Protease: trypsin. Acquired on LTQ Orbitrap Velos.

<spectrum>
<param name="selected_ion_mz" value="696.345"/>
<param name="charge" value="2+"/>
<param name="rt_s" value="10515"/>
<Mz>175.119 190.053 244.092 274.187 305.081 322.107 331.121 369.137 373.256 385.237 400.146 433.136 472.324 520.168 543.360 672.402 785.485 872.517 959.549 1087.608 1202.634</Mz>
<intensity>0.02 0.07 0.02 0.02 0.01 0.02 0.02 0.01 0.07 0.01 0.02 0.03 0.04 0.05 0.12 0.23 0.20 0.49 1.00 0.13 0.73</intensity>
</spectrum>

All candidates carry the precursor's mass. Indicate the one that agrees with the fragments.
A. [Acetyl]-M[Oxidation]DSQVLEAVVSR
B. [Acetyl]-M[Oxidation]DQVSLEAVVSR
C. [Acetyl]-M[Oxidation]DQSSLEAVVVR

It's C: [Acetyl]-M[Oxidation]DQSSLEAVVVR.

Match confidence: 99%
Interpreted peaks: y1 +R at 175.119 | y2 +V at 274.187 | y3 +V at 373.256 | y4 +V at 472.324 | y5 +A at 543.360 | y6 +E at 672.402 | y7 +L at 785.485 | y8 +S at 872.517 | y9 +S at 959.549 | y10 +Q at 1087.608 | y11 +D at 1202.634 | b1 +[Acetyl]-M[Oxidation] at 190.053 | b2 +D at 305.081 | b3 +Q at 433.136 | b4 +S at 520.168 | b3-CH4SO at 369.137 | DQ internal at 244.092